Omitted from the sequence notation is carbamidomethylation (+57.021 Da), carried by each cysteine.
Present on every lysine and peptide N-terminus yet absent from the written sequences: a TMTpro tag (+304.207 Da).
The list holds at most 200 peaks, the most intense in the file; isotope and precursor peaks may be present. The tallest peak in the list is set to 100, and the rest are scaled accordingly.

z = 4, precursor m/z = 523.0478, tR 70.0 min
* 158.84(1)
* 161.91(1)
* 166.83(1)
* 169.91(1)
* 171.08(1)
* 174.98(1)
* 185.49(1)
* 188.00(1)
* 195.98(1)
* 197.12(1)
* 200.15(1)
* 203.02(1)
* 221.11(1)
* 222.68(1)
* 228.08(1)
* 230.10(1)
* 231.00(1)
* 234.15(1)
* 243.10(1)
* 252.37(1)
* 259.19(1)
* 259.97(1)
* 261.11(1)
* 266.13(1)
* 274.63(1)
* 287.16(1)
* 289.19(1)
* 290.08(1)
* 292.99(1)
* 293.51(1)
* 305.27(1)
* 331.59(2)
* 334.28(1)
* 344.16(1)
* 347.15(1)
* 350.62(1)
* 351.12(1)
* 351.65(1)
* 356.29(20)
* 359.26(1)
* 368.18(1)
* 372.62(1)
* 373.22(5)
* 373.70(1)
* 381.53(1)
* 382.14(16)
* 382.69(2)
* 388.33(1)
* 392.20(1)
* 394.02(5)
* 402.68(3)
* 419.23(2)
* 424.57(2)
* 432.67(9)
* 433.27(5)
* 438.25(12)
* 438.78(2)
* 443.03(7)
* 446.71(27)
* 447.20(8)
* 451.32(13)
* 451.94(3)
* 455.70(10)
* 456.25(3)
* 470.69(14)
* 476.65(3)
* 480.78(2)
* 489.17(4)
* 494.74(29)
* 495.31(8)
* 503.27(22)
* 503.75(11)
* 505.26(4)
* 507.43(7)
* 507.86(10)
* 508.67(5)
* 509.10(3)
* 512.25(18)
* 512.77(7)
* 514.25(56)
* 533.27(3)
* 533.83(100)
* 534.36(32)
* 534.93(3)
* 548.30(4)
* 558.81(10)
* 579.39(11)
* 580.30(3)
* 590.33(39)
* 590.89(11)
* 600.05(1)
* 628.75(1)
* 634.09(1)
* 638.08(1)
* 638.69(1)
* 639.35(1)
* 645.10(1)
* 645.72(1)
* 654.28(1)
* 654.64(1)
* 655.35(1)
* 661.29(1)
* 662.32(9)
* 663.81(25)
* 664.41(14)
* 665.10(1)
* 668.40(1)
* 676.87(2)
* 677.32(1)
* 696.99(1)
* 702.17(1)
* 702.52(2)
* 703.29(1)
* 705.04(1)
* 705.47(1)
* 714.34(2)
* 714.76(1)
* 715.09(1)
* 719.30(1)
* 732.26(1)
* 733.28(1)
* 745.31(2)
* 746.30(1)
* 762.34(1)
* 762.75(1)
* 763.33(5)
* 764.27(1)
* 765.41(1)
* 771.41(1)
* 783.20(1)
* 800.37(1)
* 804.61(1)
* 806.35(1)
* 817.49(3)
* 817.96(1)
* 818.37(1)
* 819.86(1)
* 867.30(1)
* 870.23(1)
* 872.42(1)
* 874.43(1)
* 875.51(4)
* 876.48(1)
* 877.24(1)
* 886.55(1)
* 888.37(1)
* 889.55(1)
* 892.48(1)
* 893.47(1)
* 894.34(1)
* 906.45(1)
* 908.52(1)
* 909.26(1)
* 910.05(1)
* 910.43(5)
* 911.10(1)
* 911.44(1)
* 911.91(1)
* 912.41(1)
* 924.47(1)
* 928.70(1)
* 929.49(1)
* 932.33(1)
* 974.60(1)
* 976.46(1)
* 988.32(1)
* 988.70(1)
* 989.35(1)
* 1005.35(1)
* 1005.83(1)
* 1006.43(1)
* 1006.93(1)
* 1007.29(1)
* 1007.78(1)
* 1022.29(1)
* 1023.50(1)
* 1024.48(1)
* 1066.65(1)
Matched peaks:
451.32	y1
533.83	y6++
356.29	y6+++
590.33	y7++
394.02	y7+++
663.81	y8++
419.23	b1
548.30	b2
662.32	b3
763.33	b4
910.43	b5
455.70	b5++
512.25	b6++
433.27	y1-H2O
503.27	b6-H2O++
764.27	b4 isotope
What it could be:
1. NENTFLPTNFRK | firm, 99%
Mods: only the fixed ones
Chemical formula: C82[13C]14H151N21[15N]4O26
Theoretical neutral mass: 2088.1613 Da
Error: +0.4 ppm
Intensity explained: 40%
Bonds covered: 7 of 11
Taxon: Streptomyces formicae

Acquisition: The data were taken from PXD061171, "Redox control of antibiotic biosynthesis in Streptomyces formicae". The sample was prepared from Streptomyces formicae. The sample was digested using trypsin. Instrument and fragmentation method: Orbitrap Eclipse, CID. MS2 resolution: low (0.5 m/z tolerance).